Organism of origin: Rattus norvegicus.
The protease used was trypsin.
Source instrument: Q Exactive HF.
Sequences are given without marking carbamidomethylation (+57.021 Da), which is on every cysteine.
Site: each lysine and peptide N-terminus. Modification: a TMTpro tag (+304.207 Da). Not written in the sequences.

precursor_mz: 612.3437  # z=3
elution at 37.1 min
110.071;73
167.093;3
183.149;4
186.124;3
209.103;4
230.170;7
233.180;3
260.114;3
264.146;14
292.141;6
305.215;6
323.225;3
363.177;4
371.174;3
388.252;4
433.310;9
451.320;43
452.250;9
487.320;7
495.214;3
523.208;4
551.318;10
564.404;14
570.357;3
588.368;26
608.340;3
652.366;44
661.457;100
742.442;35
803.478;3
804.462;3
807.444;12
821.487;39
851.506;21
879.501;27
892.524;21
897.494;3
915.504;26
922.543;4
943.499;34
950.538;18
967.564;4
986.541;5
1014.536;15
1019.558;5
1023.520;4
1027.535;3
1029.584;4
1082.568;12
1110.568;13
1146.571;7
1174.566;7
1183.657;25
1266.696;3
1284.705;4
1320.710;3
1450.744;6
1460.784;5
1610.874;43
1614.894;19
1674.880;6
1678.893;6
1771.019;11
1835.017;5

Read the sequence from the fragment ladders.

The precursor sits at m/z 612.3437 with charge 3+, so the neutral mass is 1834.009 Da.

Start at 19.018 (water plus a proton) and follow the y series from the C-terminus:
y1 451.320: +432.302 = K(+304.21)
y2 564.404: +113.084 = L/I
y3 661.457: +97.053 = P
y4 821.487: +160.030 = C(+57.02)
y5 892.524: +71.037 = A
y6 1029.584: +137.060 = H
y8 1183.657: +154.073 = a gap, perhaps G + P
y9 1284.705: +101.048 = T
From the last y ion up to MH+: 550.31 = a gap, perhaps M(+15.99) + V, after taking off the terminal +304.21

The b series is read from the N-terminus and starts from a proton (1.007):
b1 452.250: +451.243 = M(+15.99) with the terminal +304.21
b2 551.318: +99.068 = V
b3 652.366: +101.048 = T
b 943.499: +291.133 = a gap, perhaps Q + Y
b 1014.536: +71.037 = A
b 1174.566: +160.030 = C(+57.02)
Difference between MH+ less water and the last b ion: 642.44 = an unassigned stretch

Partial sequence: M[Oxidation]VT(154.073 Da)HACPLK. Read L as L or I.

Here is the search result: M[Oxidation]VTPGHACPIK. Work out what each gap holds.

PG weighs 154.074, for the gap of 154.073.
Calculated mass 1834.009 Da; observed 1834.009 Da.

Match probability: 99%
Identified fragments:
110.071 → imm. H
209.103 → internal HA
292.141 → internal PGH
305.215 → whole tag
363.177 → internal PGHA
371.174 → internal CPI
433.310 → y1-18
451.320 → y1
452.250 → b1
487.320 → b2-64
523.208 → internal PGHAC
551.318 → b2
564.404 → y2
588.368 → b3-64
652.366 → b3
661.457 → y3
742.442 → b5-64
803.478 → y4-18
804.462 → y4-17
821.487 → y4
879.501 → b6-64
892.524 → y5
915.504 → a6
943.499 → b6
950.538 → b7-64
986.541 → a7
1014.536 → b7
1029.584 → y6
1110.568 → b8-64
1146.571 → a8
1174.566 → b8
1183.657 → y8
1266.696 → y9-18
1284.705 → y9
1320.710 → b10-64
1835.017 → prec